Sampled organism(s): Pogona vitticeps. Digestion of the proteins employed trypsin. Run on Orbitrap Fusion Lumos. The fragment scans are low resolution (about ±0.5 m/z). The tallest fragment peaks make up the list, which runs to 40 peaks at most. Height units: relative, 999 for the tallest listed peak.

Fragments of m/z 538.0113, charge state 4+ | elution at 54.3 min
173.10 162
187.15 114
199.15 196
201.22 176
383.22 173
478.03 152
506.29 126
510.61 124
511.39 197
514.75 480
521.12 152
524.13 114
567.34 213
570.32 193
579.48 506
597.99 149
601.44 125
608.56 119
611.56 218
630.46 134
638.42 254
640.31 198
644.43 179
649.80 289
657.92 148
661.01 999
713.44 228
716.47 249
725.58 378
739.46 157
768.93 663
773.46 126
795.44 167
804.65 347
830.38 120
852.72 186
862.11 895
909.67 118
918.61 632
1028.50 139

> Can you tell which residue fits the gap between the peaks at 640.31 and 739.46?
The residue matching the gap of 99.15 is valine (V), residue mass 99.07.

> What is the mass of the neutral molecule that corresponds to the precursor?
2148.016 Da, calculated as (m/z − 1.00728) × 4.

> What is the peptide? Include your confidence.
VTLLDASEYEC[Carbamidomethyl]EVEKHAR
Estimated confidence: confident, 99%

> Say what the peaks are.
- 173.10: a2
- 201.22: b2
- 383.22: y3
- 511.39: y4
- 514.75: y8²⁺
- 570.32: y9-H2O²⁺
- 579.48: y9²⁺
- 640.31: y5
- 661.01: y10²⁺
- 716.47: y11-H2O²⁺
- 725.58: y11²⁺
- 739.46: y6
- 768.93: y12²⁺
- 795.44: y13-H2O²⁺
- 804.65: y13²⁺
- 862.11: y14²⁺
- 909.67: y15-H2O²⁺
- 918.61: y15²⁺
- 1028.50: y8

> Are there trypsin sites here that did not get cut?
Count: 1. Location: after K15.

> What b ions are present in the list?
b2.

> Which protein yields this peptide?
Band 4.1-like protein 1 isoform X1 (EPB41L1, A0ABM5G606), residues 105 to 122.

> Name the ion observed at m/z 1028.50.
mz=1028.50; ion=y8; description=the last 8 residues (CEVEKHAR), charge 1+